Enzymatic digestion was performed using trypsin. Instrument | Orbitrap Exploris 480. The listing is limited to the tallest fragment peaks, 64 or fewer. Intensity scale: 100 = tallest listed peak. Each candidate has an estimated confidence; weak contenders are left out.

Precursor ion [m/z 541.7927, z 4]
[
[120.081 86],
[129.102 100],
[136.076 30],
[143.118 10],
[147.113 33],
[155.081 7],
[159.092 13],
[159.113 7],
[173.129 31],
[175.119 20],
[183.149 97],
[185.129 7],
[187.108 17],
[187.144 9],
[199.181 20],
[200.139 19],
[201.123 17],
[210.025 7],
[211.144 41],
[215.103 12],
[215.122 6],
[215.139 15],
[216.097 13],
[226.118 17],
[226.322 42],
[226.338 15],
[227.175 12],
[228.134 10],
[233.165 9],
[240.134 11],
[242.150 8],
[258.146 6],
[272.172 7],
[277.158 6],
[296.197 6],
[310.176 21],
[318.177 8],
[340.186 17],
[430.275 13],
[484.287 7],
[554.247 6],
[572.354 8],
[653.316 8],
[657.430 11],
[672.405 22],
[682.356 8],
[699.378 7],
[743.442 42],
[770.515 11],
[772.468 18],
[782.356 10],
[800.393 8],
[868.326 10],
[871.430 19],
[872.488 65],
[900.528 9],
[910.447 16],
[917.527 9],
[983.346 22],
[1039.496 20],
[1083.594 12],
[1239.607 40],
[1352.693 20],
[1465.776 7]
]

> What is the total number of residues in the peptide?
Peptide length = 18 residues.

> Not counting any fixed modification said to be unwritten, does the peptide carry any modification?
Negative.

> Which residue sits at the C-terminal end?
K, that is, lysine.

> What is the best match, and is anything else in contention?
- NKLQSQLLSIEKEVDEYK (very strong, 99%)

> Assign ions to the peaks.
y1 at 147.113, y2 at 310.176, y4 at 554.247, y5 at 653.316, y6 at 782.356, y7 at 910.447, y8 at 1039.496, y10 at 1239.607, y11 at 1352.693, y12 at 1465.776, b4 at 484.287, b6 at 699.378, y1-H2O at 129.102, b2-NH3 at 226.118, b5-H2O^2 at 277.158, b6-NH3 at 682.356, imm Y at 136.076

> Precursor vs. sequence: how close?
The calculated m/z is 541.7929, so the error is -0.3 ppm.

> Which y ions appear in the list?
y1, y2, y4, y5, y6, y7, y8, y10, y11 and y12.

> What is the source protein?
Dynamin-1 (Dnm1, P21575), residues 298 to 315.

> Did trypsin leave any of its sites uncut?
2 left uncut: after K2 and K12.